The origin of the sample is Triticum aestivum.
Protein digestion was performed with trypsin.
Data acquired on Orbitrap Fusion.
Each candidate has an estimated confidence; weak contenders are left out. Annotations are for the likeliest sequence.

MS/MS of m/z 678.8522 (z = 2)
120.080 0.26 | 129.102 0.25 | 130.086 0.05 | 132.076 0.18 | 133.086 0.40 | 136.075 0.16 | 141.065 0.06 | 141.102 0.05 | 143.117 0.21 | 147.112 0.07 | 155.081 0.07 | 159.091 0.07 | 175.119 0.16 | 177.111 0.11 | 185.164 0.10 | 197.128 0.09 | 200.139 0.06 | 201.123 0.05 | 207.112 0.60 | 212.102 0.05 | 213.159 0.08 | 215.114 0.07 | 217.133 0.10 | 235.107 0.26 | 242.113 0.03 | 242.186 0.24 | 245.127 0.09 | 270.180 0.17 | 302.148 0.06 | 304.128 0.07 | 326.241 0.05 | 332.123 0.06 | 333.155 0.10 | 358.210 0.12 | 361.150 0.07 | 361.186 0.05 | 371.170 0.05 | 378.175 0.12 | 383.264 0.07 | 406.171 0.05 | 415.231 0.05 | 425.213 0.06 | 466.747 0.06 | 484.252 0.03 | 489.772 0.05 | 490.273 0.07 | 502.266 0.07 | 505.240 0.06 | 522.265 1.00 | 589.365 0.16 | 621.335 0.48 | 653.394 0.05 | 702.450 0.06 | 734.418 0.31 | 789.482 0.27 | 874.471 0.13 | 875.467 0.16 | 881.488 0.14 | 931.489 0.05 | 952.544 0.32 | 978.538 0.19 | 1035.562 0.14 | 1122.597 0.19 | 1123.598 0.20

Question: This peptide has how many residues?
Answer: Residues: 12.

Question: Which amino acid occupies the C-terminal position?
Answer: Arginine (R)

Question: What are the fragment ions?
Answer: 175.119 y1 +R | 425.213 y3 +SY | 522.265 y4 +P | 621.335 y5 +V | 734.418 y6 +L | 881.488 y7 +F | 978.538 y8 +P | 489.772 y8++ | 1035.562 y9 +G | 1122.597 y10 +S | 235.107 b2 +SF | 505.240 y4-NH3 | 304.128 b3-H2O | 361.150 b4-H2O | 207.112 a2 | 155.081 int GP | 185.164 int LV-CO | 197.128 int VP | 213.159 int LV | 217.133 int PF-CO | 242.113 int SGP | 245.127 int PF | 302.148 int GPF | 358.210 int PFL | 415.231 int GPFL | 120.080 immonium F | 136.075 immonium Y | 1123.598 y10 M+1

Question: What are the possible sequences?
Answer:
  SFSGPFLVPSYR (99%)

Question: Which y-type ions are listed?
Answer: y1, y3, y4, y5, y6, y7, y8, y9 and y10.

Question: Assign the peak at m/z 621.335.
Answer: m/z 621.335 is due to y5, that is, the last 5 residues (VPSYR), charge 1+.